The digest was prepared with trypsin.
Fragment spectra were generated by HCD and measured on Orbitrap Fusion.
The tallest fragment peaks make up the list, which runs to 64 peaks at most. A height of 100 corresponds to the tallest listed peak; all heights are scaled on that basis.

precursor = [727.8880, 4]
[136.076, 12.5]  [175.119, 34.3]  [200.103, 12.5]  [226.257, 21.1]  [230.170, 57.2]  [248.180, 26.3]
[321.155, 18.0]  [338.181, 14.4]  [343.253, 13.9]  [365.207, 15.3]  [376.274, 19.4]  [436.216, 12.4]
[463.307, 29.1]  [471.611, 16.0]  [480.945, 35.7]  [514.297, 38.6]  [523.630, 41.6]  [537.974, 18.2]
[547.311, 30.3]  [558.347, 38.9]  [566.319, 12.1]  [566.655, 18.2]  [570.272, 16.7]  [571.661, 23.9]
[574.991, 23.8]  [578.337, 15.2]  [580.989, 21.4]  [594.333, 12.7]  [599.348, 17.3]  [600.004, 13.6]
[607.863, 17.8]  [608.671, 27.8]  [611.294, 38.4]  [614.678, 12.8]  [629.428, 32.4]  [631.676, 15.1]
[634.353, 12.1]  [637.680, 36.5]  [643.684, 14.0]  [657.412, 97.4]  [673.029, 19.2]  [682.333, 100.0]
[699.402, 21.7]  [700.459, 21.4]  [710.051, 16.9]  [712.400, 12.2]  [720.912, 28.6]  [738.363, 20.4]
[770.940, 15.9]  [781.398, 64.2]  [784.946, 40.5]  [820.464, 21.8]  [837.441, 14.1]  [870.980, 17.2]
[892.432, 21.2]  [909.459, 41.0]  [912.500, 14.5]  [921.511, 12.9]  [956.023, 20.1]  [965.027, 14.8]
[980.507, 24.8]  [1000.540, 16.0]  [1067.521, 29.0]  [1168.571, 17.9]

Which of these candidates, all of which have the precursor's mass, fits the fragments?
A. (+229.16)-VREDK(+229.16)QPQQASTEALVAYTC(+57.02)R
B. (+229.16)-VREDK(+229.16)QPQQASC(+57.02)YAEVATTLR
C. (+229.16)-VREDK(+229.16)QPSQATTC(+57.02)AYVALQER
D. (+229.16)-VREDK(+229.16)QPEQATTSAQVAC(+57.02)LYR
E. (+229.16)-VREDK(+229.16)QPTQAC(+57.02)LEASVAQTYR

The answer is D, (+229.16)-VREDK(+229.16)QPEQATTSAQVAC(+57.02)LYR. The number of matched b and y ions is 3 for A, 3 for B, 4 for C, 25 for D and 8 for E.

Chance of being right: 0.99
Peak identities: 175.119 is y(1)+, 338.181 is y(2)+, 611.294 is y(4)+, 682.333 is y(5)+, 781.398 is y(6)+, 909.459 is y(7)+, 980.507 is y(8)+, 1067.521 is y(9)+, 1168.571 is y(10)+, 365.207 is b(4)++, 607.863 is b(6)++, 720.912 is b(8)++, 480.945 is b(8)+++, 784.946 is b(9)++, 523.630 is b(9)+++, 820.464 is b(10)++, 547.311 is b(10)+++, 870.980 is b(11)++, 580.989 is b(11)+++, 921.511 is b(12)++, 614.678 is b(12)+++, 965.027 is b(13)++, 643.684 is b(13)+++, 1000.540 is b(14)++, 710.051 is b(15)+++, 321.155 is y(2)-NH3+, 892.432 is y(7)-NH3+, 599.348 is b(6)-NH3++, 712.400 is b(8)-NH3++, 912.500 is b(12)-H2O++, 956.023 is b(13)-H2O++, 200.103 is internal QA, 136.076 is immonium Y, 230.170 is cleaved tag